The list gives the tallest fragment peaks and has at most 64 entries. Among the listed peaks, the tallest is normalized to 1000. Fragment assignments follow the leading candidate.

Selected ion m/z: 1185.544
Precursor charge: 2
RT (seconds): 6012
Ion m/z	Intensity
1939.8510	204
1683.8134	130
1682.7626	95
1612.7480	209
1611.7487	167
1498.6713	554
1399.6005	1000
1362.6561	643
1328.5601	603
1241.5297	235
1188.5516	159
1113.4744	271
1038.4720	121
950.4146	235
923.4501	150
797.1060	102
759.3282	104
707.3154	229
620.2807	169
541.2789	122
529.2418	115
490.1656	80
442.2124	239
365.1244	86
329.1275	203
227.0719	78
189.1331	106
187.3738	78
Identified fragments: 189.1331 is y1 | 620.2807 is y5 | 707.3154 is y6 | 950.4146 is y8 | 1113.4744 is y9 | 1241.5297 is y10 | 1328.5601 is y11 | 1399.6005 is y12 | 1498.6713 is y13 | 1611.7487 is y14 | 1682.7626 is y15 | 1939.8510 is y17 | 759.3282 is b7 | 329.1275 is PC[+57.0215]A internal | 442.2124 is PC[+57.0215]AL internal | 541.2789 is PC[+57.0215]ALV internal | 1612.7480 is y14 13C
Likeliest peptide: LTESPC[+57.0215]ALVASQYGWSGNMER[+14.0157]
Est. probability: 75%
Other possibilities: LTESPC[+57.0215]ALVASQYGWSGNME[+14.0157]R, 15%
Protein's organism: Homo sapiens; Neutral mass: 2369.073 Da

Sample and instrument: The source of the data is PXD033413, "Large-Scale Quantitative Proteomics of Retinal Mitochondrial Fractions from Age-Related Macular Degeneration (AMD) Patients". Source species: Homo sapiens. Recorded for this sample: material: retinal pigment epithelium, organelle-enriched fraction; clinical group: early AMD (Minnesota Grading System stage 2). Proteins were digested with trypsin. The spectra were recorded on Orbitrap Fusion Lumos.